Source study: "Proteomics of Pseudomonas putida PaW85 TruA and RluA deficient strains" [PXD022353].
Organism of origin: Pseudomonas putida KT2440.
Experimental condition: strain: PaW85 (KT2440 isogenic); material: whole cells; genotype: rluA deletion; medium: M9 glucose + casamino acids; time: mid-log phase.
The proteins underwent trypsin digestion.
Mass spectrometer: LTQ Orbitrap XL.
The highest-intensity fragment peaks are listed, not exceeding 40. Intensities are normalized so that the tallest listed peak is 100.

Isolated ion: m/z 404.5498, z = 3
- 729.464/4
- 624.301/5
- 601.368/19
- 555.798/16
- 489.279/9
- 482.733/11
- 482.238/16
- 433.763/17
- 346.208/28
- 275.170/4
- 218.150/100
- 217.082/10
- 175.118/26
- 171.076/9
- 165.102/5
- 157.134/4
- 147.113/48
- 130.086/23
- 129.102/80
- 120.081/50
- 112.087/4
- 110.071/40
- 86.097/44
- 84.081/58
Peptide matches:
  TDEHKAALAGAK (very high)
Modifications: none | Calculated monoisotopic mass: 1210.6306 Da | Error: -2.5 ppm | Explained intensity: 79% | Cleavages seen: 9 of 11
Annotated peaks:
* 84.081 = imm K-17
* 86.097 = imm L/I
* 110.071 = imm H
* 129.102 = y1-18
* 130.086 = y1-17
* 147.113 = y1
* 217.082 = b2
* 218.150 = y2
* 275.170 = y3
* 346.208 = y4
* 433.763 = y9^2+
* 489.279 = y10-18^2+
* 555.798 = y11^2+
* 601.368 = y7
* 729.464 = y8